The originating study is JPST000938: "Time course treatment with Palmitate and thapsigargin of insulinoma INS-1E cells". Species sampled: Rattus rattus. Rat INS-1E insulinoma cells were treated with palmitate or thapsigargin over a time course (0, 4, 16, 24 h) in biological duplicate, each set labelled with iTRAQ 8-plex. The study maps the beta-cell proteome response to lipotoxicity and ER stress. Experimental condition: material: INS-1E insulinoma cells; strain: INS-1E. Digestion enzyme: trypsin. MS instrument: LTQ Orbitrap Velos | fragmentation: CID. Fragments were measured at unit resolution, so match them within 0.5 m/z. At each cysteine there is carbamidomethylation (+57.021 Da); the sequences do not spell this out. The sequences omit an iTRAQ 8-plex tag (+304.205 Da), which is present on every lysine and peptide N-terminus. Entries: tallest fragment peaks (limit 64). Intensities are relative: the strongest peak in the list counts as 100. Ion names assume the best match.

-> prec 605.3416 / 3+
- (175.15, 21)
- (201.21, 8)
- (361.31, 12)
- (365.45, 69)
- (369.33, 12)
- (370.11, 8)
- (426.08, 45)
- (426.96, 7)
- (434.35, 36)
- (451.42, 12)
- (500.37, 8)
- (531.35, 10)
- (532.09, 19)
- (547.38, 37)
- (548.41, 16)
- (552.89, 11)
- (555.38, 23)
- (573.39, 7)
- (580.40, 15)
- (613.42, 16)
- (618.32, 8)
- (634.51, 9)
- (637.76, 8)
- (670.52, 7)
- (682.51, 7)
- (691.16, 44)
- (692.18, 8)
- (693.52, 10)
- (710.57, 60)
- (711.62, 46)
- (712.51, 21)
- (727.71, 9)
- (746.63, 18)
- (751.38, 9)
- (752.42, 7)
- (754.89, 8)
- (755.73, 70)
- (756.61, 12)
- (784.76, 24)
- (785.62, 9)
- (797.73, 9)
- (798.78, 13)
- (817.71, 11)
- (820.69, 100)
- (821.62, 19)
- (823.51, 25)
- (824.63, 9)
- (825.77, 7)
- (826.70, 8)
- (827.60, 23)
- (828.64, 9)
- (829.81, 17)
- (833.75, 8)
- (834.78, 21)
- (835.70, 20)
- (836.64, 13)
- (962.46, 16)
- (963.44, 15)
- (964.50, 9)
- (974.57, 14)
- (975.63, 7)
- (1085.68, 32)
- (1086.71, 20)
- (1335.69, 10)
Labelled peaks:
- 175.15: y1+ +R
- 361.31: y3+ +AD
- 365.45: y6++ +VLR
- 552.89: y9++ +LFD
- 634.51: y10++ +Y
- 691.16: y11++ +L
- 434.35: b1+ +E
- 547.38: b2+ +L
- 710.57: b3+ +Y
- 823.51: b4+ +L
- 1085.68: b6+ +FD
- 727.71: b9++ +VLR
- 820.69: b11++ +AD
- 613.42: y5-NH3+
- 974.57: y8-NH3+
- 682.51: a3+
- 548.41: b2+ iso1
- 824.63: b4+ iso1
- 975.63: y8-NH3+ iso1
- 1086.71: b6+ iso1
Suggested sequence: ELYLFDVLRADR [0.99]
Elemental formula: C76[13C]7H132N21[15N]O23; Precursor mass error: -0.6 ppm; Cleavages seen: 7 of 11; From protein: Asparagine synthetase [glutamine-hydrolyzing] (Asns, P49088); Observed mass: 1813.003 Da